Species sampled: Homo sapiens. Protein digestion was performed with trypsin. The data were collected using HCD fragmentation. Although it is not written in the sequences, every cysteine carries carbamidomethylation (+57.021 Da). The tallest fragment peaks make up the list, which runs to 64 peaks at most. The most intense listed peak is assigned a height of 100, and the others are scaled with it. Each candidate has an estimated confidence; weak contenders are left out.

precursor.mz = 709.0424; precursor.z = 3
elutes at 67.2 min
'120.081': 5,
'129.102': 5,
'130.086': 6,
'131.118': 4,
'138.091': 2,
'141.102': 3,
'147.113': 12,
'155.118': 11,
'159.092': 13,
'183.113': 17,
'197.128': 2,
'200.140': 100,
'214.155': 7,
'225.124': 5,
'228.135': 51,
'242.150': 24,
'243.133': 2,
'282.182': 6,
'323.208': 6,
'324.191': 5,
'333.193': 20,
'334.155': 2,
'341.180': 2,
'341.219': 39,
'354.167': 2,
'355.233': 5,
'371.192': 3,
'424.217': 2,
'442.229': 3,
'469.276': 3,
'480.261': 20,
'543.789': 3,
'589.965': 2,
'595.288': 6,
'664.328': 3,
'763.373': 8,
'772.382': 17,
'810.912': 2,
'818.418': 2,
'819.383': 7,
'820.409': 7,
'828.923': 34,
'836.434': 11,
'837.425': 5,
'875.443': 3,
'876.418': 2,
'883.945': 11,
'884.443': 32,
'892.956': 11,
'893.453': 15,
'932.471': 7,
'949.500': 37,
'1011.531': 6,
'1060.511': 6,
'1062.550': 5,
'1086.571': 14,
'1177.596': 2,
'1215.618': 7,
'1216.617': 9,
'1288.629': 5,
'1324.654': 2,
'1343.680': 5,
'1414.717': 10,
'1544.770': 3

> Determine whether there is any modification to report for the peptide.
No modification to report.

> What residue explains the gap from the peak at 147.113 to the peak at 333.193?
A difference of 186.080 is observed; it matches tryptophan (W), residue mass 186.079.

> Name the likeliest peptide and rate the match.
NLLQLEAQEHLQLDFWK
Estimated probability: 99%

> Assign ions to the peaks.
120.081 → immonium F
129.102 → y(1)-H2O
130.086 → y(1)-NH3
147.113 → y(1)
159.092 → immonium W
200.140 → a(2)
214.155 → internal LQ-CO
225.124 → internal LE-H2O
228.135 → b(2)
242.150 → internal LQ
243.133 → internal LE
323.208 → b(3)-H2O
324.191 → b(3)-NH3
333.193 → y(2)
334.155 → internal FW
341.219 → b(3)
355.233 → internal LLQ
371.192 → internal QLE
442.229 → internal QLEA
469.276 → b(4)
480.261 → y(3)
543.789 → y(8)²⁺
595.288 → y(4)
763.373 → y(12)-H2O²⁺
772.382 → y(12)²⁺
818.418 → y(6)-H2O
820.409 → y(13)-NH3²⁺
828.923 → y(13)²⁺
836.434 → y(6)
883.945 → y(14)-H2O²⁺
884.443 → y(14)-NH3²⁺
892.956 → y(14)²⁺
893.453 → y(14)²⁺ isotope
1086.571 → y(8)
1215.618 → y(9)
1216.617 → y(9) isotope
1343.680 → y(10)
1414.717 → y(11)

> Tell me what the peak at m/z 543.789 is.
At m/z 543.789 the ion is y(8)²⁺, which denotes the last 8 residues (HLQLDFWK), charge 2+.

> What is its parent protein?
Carboxypeptidase A2 (CPA2, P48052), residues 40 to 56.

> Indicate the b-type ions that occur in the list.
b2, b3 and b4.

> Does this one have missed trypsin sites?
No missed cleavages.